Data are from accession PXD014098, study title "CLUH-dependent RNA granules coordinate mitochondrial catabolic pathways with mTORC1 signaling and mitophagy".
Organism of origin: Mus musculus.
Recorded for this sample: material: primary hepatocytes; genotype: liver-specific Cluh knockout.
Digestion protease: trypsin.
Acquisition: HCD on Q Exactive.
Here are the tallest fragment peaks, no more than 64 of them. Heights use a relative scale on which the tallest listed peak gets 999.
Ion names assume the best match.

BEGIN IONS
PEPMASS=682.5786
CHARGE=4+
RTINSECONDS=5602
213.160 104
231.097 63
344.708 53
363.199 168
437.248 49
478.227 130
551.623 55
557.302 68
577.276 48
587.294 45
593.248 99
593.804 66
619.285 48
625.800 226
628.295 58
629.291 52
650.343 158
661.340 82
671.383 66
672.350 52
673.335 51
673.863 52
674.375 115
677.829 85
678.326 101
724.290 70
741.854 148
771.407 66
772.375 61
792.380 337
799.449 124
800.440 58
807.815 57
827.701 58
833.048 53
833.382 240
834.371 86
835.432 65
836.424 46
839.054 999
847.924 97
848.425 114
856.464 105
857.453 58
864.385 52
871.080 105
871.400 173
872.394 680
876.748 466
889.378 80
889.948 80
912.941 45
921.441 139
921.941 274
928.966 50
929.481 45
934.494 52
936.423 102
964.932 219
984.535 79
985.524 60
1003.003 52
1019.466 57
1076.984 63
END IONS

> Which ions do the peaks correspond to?
y3 +TSR at 363.199 | y4 +D at 478.227 | y5 +D at 593.248 | y6 +M at 724.290 | y10 2+ at 628.295 | y11 2+ +V at 677.829 | y12 2+ +Q at 741.854 | y13 2+ +T at 792.380 | y14 2+ +C[Carbamidomethyl] at 872.394 | y15 2+ +Q at 936.423 | y16 2+ +G at 964.932 | y22 3+ at 839.054 | y23 3+ +L at 876.748 | b2 +VL at 213.160 | b7 at 671.383 | b8 +Q at 799.449 | b9 +G at 856.464 | b10 +Q at 984.535 | b17 2+ at 928.966 | y10-H2O 2+ at 619.285 | parent-NH3 4+ at 678.326

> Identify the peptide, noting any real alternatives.
VLGRTGSQGQC[Carbamidomethyl]TQVRVEFMDDTSR
Assignment confidence: 0.99
Not ruled out: none close

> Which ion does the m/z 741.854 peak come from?
The peak at m/z 741.854 belongs to y12 2+, i.e. the last 12 residues (QVRVEFMDDTSR), charge 2+.

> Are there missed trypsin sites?
n = 2; after R4 and R15.